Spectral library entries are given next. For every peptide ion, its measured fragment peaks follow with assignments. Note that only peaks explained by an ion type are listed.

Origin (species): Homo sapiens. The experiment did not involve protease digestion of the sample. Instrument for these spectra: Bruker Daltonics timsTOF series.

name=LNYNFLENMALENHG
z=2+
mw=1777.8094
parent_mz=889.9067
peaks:
278.11: 12 [internal NY]
391.20: 12 [b3]
456.18: 27 [y4]
488.22: 15 [b4-NH3]
505.23: 16 [b4]
539.22: 12 [internal NYNF]
569.26: 44 [y5]
624.30: 14 [a5]
635.28: 41 [b5-NH3]
640.30: 59 [y6]
652.31: 33 [b5]
748.35: 17 [b6-NH3]
765.38: 21 [b6]
767.84: 17 [y13-NH3++]
771.34: 38 [y7]
885.39: 80 [y8]
1014.43: 95 [y9]
1127.51: 83 [y10]
1274.57: 29 [y11]
1388.62: 23 [y12]
1551.68: 39 [y13]
1778.81: 100 [prec]
END
Conf.: very strong, 99%

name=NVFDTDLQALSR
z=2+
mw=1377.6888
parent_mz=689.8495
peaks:
361.18: 5 [b3]
364.15: 2 [internal FDT]
375.22: 4 [y3]
446.27: 9 [y4]
476.20: 2 [b4]
479.18: 2 [internal FDTD]
556.29: 2 [y5-H2O]
559.25: 2 [b5-H2O]
687.41: 21 [y6]
692.30: 3 [b6]
802.43: 15 [y7]
903.49: 32 [y8]
1000.50: 4 [y9-H2O]
1018.51: 47 [y9]
1147.58: 27 [y10-H2O]
1165.58: 100 [y10]
END
Conf.: very strong, 99%

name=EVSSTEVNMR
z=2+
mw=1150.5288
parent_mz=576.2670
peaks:
420.20: 8 [y3]
502.24: 4 [y4-NH3]
519.27: 20 [y4]
648.31: 28 [y5]
731.34: 4 [y6-H2O]
749.36: 37 [y6]
818.38: 7 [y7-H2O]
836.39: 34 [y7]
905.41: 5 [y8-H2O]
923.42: 100 [y8]
END
Conf.: very strong, 99%

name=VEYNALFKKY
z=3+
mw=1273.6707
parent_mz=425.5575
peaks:
438.27: 53 [y3]
478.19: 24 [internal EYNA]
517.34: 24 [internal LFKK]
577.26: 15 [b5]
585.34: 100 [y4]
698.42: 56 [y5]
769.45: 40 [y6]
883.49: 97 [y7]
1029.54: 22 [y8-NH3]
1046.55: 22 [y8]
1075.58: 19 [b9-H2O]
1157.59: 49 [y9-H2O]
1175.61: 51 [y9]
END
Conf.: very strong, 99%